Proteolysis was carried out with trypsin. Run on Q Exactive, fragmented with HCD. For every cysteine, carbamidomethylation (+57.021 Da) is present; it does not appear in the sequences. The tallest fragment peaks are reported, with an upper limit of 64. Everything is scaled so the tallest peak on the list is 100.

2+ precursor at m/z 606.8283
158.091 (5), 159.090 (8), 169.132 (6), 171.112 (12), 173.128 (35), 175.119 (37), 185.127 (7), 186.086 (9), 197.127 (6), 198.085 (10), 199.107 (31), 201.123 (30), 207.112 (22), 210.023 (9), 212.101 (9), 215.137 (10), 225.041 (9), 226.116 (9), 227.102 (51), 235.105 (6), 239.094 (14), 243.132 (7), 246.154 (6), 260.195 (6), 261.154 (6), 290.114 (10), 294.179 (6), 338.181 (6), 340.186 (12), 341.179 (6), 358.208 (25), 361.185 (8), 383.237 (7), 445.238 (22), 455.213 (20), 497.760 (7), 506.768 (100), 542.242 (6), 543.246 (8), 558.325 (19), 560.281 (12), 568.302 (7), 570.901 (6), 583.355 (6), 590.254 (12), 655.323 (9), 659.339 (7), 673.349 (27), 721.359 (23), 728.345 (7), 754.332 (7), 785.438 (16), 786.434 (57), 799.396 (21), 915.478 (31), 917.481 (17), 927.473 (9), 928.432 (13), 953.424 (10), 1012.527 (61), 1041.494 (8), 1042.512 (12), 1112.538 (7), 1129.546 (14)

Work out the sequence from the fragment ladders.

Precursor m/z = 606.8283, charge = 2+, neutral mass = 1211.642 Da.

We read the y series from the C-terminus, starting from water plus a proton (19.018):
y2 261.154: +242.136 = a gap consistent with E + L/I, or K + N
y3 358.208: +97.054 = P
y4 445.238: +87.030 = S
y5 558.325: +113.087 = L/I
y6 673.349: +115.024 = D
y7 786.434: +113.085 = L/I
y8 915.478: +129.044 = E
y9 1012.527: +97.049 = P
End of the y ladder to MH+: 200.12 = a gap consistent with L/I + S, or T + V

b ions in order from the N-terminus, measured from a proton (1.007):
b2 201.123: +200.116 = a gap consistent with L/I + S, or T + V
b ion 655.323: +454.200 = a stretch that the mass alone does not identify

Combined: (200.116 Da)PELDLSP(242.136 Da). These steps give only the mass of each gap. Leu and Ile weigh the same, so both are written L.

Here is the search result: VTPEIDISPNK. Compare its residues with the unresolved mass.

- VT: calculated 200.116, observed 200.116
- NK: calculated 242.138, observed 242.136
Whole peptide: calculated 1211.640 Da, measured 1211.642.

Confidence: 99%
Assignments:
- int. TP-CO, 171.112
- a2+, 173.128
- int. TP, 199.107
- b2+, 201.123
- int. PN, 212.101
- int. EI-CO, 215.137
- int. PE, 227.102
- int. EI, 243.132
- y2+, 261.154
- int. PEI, 340.186
- y3-NH3+, 341.179
- y3+, 358.208
- y4+, 445.238
- int. PEID, 455.213
- y9-H2O++, 497.760
- y9++, 506.768
- y5+, 558.325
- b6+, 655.323
- y6+, 673.349
- y7+, 786.434
- y8+, 915.478
- y9+, 1012.527